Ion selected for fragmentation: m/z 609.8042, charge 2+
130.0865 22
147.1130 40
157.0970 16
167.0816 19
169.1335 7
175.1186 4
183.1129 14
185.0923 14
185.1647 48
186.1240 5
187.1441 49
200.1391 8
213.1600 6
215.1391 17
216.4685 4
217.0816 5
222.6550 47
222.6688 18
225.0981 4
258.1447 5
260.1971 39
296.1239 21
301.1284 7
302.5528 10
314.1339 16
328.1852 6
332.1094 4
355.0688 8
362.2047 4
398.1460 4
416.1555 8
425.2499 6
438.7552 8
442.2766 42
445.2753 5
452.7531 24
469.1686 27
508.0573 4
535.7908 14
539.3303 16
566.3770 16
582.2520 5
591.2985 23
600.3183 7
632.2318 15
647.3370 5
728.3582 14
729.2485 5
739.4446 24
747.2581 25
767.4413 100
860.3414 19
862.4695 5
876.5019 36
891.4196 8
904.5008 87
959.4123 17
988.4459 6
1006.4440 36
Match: VIDYHSEDIK
Confidence: 0.99
Monoisotopic mass: 1217.5928 Da
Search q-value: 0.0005
Organism: Cajanus cajan
Neutral mass: 1217.594 Da
Order not shown by the fragments: V1-I2, S6-D8
Ions assigned:
130.0865,y1-NH3
147.1130,y1
185.1647,a2
213.1600,b2
260.1971,y2
328.1852,b3
332.1094,internal SED
416.1555,internal DYH
469.1686,internal HSED
591.2985,y5
728.3582,y6
891.4196,y7
959.4123,b8
988.4459,y8-H2O
1006.4440,y8

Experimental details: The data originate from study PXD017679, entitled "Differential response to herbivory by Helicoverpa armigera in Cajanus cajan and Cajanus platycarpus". Sample species: Cajanus cajan. Sample details: material: leaf. The peptides result from digestion with trypsin. Spectrometer: Q Exactive HF.